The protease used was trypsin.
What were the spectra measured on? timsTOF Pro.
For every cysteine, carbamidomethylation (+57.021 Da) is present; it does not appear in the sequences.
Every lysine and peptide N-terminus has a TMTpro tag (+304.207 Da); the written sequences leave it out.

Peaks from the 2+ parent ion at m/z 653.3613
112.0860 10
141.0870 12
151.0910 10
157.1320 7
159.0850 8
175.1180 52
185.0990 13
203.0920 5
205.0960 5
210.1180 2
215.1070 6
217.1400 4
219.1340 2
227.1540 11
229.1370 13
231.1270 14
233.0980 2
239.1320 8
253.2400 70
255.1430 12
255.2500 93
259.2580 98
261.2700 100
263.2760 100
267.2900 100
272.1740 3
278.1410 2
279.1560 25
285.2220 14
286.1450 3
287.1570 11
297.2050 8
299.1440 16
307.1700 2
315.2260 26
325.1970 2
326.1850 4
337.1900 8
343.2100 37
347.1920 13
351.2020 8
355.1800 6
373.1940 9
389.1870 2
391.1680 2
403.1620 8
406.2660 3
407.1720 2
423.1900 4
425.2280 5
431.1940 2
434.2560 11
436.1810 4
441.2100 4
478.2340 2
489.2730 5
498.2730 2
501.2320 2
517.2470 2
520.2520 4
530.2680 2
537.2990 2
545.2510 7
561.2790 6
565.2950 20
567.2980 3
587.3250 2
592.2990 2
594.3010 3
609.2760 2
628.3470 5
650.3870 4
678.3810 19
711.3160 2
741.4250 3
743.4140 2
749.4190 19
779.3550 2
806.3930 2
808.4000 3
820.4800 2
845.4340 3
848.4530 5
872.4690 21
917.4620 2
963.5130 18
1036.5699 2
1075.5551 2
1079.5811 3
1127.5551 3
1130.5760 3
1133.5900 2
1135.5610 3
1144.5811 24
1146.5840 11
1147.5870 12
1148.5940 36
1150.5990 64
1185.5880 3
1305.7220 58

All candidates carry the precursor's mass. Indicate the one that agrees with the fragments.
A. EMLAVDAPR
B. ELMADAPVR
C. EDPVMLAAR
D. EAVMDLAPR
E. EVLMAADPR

The answer is EMLAVDAPR, option A. b and y ions matched in the spectrum: 12 for A, 7 for B, 3 for C, 6 for D and 4 for E.

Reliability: 0.99
Assigned peaks: 112.0860 -> imm R-NH3, 175.1180 -> y1+, 255.1430 -> y2-NH3+, 272.1740 -> y2+, 279.1560 -> y5++, 325.1970 -> y3-H2O+, 326.1850 -> y3-NH3+, 343.2100 -> y3+, 406.2660 -> a1+, 434.2560 -> b1+, 441.2100 -> y4-NH3+, 537.2990 -> a2+, 565.2950 -> b2+, 628.3470 -> y6+, 650.3870 -> a3+, 678.3810 -> b3+, 741.4250 -> y7+, 749.4190 -> b4+, 872.4690 -> y8+, 963.5130 -> b6+, 1305.7220 -> prec+